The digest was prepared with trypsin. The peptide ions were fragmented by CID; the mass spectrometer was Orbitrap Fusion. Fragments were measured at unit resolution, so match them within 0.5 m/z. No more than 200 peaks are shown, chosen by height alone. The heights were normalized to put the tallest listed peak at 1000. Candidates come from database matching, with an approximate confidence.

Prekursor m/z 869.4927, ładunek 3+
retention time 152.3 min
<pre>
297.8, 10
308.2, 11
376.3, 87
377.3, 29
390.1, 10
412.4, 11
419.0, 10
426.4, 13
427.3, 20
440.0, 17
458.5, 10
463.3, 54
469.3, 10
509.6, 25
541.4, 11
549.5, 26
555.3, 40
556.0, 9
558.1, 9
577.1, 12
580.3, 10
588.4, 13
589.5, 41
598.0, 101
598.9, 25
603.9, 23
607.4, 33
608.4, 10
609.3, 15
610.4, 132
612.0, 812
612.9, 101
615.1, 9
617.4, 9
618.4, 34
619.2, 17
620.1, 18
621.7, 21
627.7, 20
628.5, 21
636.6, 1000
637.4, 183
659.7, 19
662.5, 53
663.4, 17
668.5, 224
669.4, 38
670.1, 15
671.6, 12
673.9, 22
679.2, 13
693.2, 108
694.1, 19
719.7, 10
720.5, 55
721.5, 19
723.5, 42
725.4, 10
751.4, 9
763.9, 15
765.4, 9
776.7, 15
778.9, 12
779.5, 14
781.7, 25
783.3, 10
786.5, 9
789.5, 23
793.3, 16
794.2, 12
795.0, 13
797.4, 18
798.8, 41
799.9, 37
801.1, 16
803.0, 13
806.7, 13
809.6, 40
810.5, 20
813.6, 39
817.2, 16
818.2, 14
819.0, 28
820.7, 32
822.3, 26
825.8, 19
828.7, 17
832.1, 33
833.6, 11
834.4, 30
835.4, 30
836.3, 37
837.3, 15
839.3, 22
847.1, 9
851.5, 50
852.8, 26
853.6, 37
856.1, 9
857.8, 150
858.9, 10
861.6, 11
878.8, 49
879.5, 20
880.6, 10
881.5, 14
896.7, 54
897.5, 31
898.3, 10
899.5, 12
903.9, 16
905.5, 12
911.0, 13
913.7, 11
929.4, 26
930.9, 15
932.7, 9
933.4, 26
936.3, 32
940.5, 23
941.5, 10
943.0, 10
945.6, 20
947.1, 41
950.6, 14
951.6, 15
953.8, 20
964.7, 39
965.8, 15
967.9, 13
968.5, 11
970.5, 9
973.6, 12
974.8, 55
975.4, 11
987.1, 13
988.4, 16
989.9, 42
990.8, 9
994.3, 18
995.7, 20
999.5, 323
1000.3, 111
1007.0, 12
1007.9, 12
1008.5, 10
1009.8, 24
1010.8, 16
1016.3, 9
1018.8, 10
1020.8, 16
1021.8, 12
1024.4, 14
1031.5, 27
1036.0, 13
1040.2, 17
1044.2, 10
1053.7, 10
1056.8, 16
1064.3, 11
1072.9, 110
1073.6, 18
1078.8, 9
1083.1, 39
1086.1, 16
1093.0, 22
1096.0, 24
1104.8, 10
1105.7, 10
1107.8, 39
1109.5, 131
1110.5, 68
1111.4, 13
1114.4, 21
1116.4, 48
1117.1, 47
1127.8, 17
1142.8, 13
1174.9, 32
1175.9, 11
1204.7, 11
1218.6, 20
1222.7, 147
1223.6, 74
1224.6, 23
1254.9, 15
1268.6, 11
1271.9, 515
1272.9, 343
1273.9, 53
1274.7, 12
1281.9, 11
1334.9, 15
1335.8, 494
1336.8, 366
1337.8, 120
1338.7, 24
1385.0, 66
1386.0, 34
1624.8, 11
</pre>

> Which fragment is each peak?
636.6 = y9++, 612.0 = b8++, 1271.9 = y9, 1335.8 = b9, 1336.8 = b9 isotope, 1272.9 = y9 isotope, 999.5 = b15++, 668.5 = b9++, 1222.7 = b8, 610.4 = y3, 1109.5 = b7, 1072.9 = b16++, 693.2 = y10++, 376.3 = y1, 1223.6 = b8 isotope, 1110.5 = b7 isotope, 1385.0 = y10, 720.5 = b4, 463.3 = y2, 851.5 = y5, 723.5 = y4, 964.7 = y6, 1386.0 = y10 isotope, 607.4 = b3, 1174.9 = y8, 835.4 = b5, 377.3 = y1 isotope, 721.5 = b4 isotope, 965.8 = y6 isotope, 1175.9 = y8 isotope, 608.4 = b3 isotope

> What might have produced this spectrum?
1. [+229.1629]-DYVLDC[+57.0215]NILPPLLQLFSK[+229.1629] - almost certain, 99%

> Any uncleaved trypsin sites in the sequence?
No.

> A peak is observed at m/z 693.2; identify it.
The peak at m/z 693.2 is y10++: the last 10 residues (LPPLLQLFSK), charge 2+.

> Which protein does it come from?
Importin subunit alpha-5 (KPNA1, P52294), residues 205 to 222.

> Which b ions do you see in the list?
b3, b4, b5, b7, b8, b9, b15 and b16.